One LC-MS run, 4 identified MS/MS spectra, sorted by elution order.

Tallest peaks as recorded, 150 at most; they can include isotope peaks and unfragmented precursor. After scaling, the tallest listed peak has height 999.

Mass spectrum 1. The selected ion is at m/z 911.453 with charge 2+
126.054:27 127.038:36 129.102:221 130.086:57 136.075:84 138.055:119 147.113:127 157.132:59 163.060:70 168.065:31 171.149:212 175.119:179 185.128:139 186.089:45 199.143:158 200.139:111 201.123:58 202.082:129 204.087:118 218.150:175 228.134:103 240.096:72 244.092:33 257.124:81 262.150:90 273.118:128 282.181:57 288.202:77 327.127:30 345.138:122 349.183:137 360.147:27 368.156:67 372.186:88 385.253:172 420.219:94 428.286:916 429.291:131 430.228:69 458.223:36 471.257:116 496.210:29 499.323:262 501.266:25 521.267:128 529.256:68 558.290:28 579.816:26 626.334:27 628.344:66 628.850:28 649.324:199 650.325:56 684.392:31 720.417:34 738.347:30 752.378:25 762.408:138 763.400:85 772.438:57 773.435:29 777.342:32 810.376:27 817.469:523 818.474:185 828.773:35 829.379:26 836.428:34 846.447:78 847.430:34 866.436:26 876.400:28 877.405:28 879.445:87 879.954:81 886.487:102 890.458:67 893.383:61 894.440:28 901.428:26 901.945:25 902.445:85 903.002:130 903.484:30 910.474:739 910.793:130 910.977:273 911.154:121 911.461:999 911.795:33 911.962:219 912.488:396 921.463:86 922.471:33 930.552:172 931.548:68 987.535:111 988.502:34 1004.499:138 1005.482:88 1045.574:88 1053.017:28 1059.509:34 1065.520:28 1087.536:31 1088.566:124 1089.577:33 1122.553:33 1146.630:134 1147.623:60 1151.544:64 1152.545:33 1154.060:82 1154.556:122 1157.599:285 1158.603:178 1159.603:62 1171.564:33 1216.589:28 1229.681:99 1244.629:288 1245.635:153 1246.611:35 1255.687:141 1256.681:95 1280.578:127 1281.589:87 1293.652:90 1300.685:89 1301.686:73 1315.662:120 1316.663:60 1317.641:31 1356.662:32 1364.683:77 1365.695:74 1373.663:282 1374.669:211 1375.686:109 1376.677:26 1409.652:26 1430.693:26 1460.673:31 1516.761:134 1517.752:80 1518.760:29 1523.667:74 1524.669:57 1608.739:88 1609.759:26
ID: ALINEEM[Oxidation]NQIQTASSR with an M+1 precursor
Confidence: 99%
Other contenders: none
Order not shown by the fragments: A1-L2, N4-E5
Explained peaks: 157.13 a2, 175.12 y1, 185.13 b2, 262.15 y2, 349.18 y3, 420.22 y4, 521.27 y5, 649.32 y6, 650.33 y6 iso1, 762.41 y7, 810.38 y14-NH3 2+, 890.46 y8, 901.95 precursor-H2O 2+, 902.45 precursor-H2O 2+ iso1, 1004.50 y9, 1151.54 y10, 1152.55 y10 iso1, 1216.59 y11-CH4SO, 1280.58 y11, 1281.59 y11 iso1, 1523.67 y13, 1524.67 y13 iso1

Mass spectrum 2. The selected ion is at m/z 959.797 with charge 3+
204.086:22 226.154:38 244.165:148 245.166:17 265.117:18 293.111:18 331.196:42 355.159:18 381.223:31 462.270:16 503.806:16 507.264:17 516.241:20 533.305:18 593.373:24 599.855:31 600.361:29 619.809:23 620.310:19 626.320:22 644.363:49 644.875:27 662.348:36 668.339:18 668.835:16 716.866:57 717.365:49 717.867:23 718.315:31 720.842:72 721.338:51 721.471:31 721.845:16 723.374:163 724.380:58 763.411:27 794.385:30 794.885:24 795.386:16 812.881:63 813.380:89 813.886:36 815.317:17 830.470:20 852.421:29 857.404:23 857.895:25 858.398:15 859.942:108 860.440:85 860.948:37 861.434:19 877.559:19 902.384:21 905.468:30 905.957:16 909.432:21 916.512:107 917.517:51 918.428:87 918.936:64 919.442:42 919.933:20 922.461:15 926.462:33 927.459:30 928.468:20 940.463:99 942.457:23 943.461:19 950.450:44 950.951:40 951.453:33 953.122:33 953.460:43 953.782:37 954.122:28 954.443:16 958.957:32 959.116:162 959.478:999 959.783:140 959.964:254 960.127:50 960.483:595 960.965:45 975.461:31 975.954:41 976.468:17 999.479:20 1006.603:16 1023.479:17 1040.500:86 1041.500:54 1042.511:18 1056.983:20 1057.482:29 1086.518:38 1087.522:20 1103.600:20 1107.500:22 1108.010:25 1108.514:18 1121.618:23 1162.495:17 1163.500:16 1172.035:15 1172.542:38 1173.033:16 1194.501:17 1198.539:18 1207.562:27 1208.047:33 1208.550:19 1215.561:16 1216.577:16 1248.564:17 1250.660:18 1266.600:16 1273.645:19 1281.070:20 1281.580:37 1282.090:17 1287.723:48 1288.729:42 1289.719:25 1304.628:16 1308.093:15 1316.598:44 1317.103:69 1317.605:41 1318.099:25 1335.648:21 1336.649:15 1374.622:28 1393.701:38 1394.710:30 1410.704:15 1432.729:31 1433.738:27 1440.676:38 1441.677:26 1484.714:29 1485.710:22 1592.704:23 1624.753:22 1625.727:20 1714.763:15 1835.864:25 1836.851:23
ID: KSVFAETYNPEDDEEDEGVKIVHPK with an M+2 precursor
Confidence: 99%
Other contenders: none
Order not shown by the fragments: K1-V3, P10-E11, D12-E14, G18-V19, P24-K25
Explained peaks: 226.15 y2-H2O, 244.17 y2, 245.17 y2 iso1, 381.22 y3, 462.27 b4, 503.81 y9 2+, 533.31 b5, 593.37 y5, 662.35 b6, 721.47 y6, 877.56 y8, 909.43 b8-NH3, 918.43 y16 2+, 918.94 y16 2+ iso1, 919.44 y16 2+ iso2, 926.46 b8, 927.46 b8 iso1, 928.47 b8 iso2, 953.12 precursor-H2O 3+, 953.46 precursor-H2O 3+ iso1, 959.12 precursor 3+, 975.46 y17 2+, 975.95 y17 2+ iso1, 1006.60 y9, 1023.48 b9-NH3, 1040.50 b9, 1041.50 b9 iso1, 1042.51 b9 iso2, 1056.98 y18 2+, 1057.48 y18 2+ iso1, 1103.60 y10-H2O, 1107.50 y19 2+, 1108.01 y19 2+ iso1, 1108.51 y19 2+ iso2, 1121.62 y10, 1172.04 y20 2+, 1172.54 y20 2+ iso1, 1198.54 b21 2+, 1207.56 y21 2+, 1248.56 b11-H2O, 1250.66 y11, 1266.60 b11, 1281.07 y22 2+, 1281.58 y22 2+ iso1, 1282.09 y22 2+ iso2, 1308.09 b23-NH3 2+, 1316.60 b23 2+, 1317.10 b23 2+ iso1, 1317.61 b23 2+ iso2, 1318.10 b23 2+ iso3, 1835.86 y16

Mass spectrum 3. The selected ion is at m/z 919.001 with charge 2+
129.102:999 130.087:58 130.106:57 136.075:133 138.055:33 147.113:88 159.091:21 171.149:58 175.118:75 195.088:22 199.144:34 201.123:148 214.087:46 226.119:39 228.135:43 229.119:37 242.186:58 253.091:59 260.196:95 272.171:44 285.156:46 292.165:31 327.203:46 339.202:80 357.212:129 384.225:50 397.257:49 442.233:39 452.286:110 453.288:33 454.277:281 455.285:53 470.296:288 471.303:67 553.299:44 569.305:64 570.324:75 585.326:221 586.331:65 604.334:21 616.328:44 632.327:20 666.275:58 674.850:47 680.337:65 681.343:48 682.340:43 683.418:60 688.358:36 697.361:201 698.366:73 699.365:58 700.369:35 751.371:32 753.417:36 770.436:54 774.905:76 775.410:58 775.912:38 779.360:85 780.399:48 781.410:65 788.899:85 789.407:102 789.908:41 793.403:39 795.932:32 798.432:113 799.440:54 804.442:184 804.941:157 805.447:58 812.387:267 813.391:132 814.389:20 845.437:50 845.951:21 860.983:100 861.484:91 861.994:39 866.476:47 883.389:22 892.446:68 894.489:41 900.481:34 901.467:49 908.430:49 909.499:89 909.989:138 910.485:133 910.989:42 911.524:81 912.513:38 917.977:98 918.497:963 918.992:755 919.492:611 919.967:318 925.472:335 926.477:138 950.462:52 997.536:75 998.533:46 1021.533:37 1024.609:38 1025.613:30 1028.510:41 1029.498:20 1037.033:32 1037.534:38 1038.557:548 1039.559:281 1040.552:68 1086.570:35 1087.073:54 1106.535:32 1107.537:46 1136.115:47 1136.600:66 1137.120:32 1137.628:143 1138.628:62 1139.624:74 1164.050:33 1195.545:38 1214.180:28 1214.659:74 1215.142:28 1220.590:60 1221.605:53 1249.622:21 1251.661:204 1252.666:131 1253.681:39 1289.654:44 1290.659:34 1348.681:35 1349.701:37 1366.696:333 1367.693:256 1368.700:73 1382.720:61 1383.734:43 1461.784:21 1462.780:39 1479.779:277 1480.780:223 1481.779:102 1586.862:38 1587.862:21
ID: DLKLDNVLLDQDGHIK with an M+1 precursor
Confidence: 99%
Other contenders: none
Order not shown by the fragments: none
Explained peaks: 129.10 y1-H2O, 130.09 y1-NH3, 130.11 y1-H2O iso1, 147.11 y1, 195.09 internal GH, 201.12 a2, 229.12 b2, 242.19 y2-H2O, 260.20 y2, 327.20 internal NVL, 339.20 b3-H2O, 357.21 b3, 397.26 y3, 442.23 internal LDNV, 452.29 b4-H2O, 453.29 b4-H2O iso1, 454.28 y4, 470.30 b4, 471.30 b4 iso1, 569.31 y5, 570.32 b10 2+, 585.33 b5, 586.33 b5 iso1, 674.85 y12-H2O 2+, 680.34 y6-NH3, 681.34 y6-NH3 iso1, 682.34 y6-NH3 iso2, 697.36 y6, 698.37 y6 iso1, 699.37 y6 iso2, 700.37 y6 iso3, 770.44 a7, 780.40 b14-NH3 2+, 781.41 b7-NH3, 788.90 b14 2+, 789.41 b14 2+ iso1, 789.91 b14 2+ iso2, 795.93 y14-NH3 2+, 798.43 b7, 799.44 b7 iso1, 804.44 y14 2+, 804.94 y14 2+ iso1, 805.45 y14 2+ iso2, 812.39 y7, 813.39 y7 iso1, 814.39 y7 iso2, 845.44 b15 2+, 860.98 y15 2+, 861.48 y15 2+ iso1, 894.49 b8-NH3, 909.50 precursor-H2O 2+, 909.99 precursor-NH3 2+, 910.49 precursor-NH3 2+ iso1, 910.99 precursor-NH3 2+ iso2, 911.52 b8, 918.50 precursor 2+, 918.99 precursor 2+ iso1, 919.49 precursor 2+ iso2, 925.47 y8, 926.48 y8 iso1, 1021.53 y9-NH3, 1024.61 b9, 1025.61 b9 iso1, 1038.56 y9, 1039.56 y9 iso1, 1137.63 y10, 1138.63 y10 iso1, 1139.62 b10, 1251.66 y11, 1252.67 y11 iso1, 1348.68 y12-H2O, 1366.70 y12, 1367.69 y12 iso1, 1368.70 y12 iso2, 1382.72 b12, 1383.73 b12 iso1, 1461.78 y13-H2O, 1462.78 y13-H2O iso1, 1479.78 y13, 1480.78 y13 iso1, 1481.78 y13 iso2

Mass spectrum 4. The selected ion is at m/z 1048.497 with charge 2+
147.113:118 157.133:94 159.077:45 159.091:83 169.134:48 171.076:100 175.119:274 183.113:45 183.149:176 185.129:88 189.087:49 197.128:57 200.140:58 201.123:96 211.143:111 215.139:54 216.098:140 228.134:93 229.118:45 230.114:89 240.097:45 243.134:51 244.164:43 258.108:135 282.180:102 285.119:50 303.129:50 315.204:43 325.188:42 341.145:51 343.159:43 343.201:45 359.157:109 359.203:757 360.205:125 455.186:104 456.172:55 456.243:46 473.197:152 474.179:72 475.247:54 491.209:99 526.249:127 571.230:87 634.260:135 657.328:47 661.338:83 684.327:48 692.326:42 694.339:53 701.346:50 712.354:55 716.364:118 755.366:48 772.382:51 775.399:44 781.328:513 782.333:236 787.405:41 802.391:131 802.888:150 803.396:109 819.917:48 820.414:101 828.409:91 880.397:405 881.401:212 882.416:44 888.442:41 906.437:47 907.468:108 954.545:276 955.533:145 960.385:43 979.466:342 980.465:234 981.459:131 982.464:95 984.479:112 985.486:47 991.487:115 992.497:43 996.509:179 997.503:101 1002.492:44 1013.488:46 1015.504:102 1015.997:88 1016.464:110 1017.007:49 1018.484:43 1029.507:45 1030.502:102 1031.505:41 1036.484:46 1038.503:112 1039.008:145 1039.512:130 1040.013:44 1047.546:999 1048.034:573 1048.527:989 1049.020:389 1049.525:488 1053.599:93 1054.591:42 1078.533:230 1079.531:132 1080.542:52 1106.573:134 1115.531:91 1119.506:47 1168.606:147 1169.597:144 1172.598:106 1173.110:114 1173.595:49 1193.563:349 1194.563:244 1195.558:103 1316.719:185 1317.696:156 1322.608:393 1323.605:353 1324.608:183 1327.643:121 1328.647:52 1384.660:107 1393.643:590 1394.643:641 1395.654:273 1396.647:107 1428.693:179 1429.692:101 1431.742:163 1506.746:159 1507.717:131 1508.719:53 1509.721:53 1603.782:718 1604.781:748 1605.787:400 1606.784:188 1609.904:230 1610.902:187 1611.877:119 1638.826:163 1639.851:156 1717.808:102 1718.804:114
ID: TSSTNPIAEDVVVFC[Carbamidomethyl]DPSR with an M+2 precursor
Confidence: 99%
Other contenders: none
Order not shown by the fragments: T1-S2, S3-T4, P6-I7, C15-D16, P17-S18
Explained peaks: 157.13 internal IA-CO, 171.08 b2-H2O, 175.12 y1, 183.15 internal PI-CO, 185.13 internal IA, 189.09 b2, 211.14 internal PI, 216.10 internal TN, 258.11 b3-H2O, 282.18 internal PIA, 285.12 internal STN-H2O, 303.13 internal STN, 325.19 internal NPI, 359.16 b4-H2O, 359.20 y3, 360.21 y3 iso1, 473.20 b5-H2O, 474.18 b5-NH3, 491.21 b5, 526.25 internal PIAED, 571.23 b6-NH3, 634.26 y5, 701.35 b7, 772.38 b8, 781.33 y6, 782.33 y6 iso1, 802.39 y14 2+, 802.89 y14 2+ iso1, 803.40 y14 2+ iso2, 880.40 y7, 881.40 y7 iso1, 979.47 y8, 980.47 y8 iso1, 1078.53 y9, 1079.53 y9 iso1, 1080.54 y9 iso2, 1193.56 y10, 1194.56 y10 iso1, 1195.56 y10 iso2, 1322.61 y11, 1323.61 y11 iso1, 1324.61 y11 iso2, 1393.64 y12, 1394.64 y12 iso1, 1395.65 y12 iso2, 1396.65 y12 iso3, 1603.78 y14, 1604.78 y14 iso1, 1605.79 y14 iso2, 1606.78 y14 iso3, 1717.81 y15, 1718.80 y15 iso1

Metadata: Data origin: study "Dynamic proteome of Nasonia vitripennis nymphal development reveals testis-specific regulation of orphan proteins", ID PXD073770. Taxonomy: Nasonia vitripennis. Tissues crushed in liquid nitrogen, lysed in PBS with 0.1% SDS and protease inhibitors; 15 µg short-run SDS-PAGE, single band in-gel reduced, alkylated, trypsin-digested; label-free nanoLC-MS/MS on Q Exactive HF. Protein digestion was performed with trypsin. Source instrument: Q Exactive HF.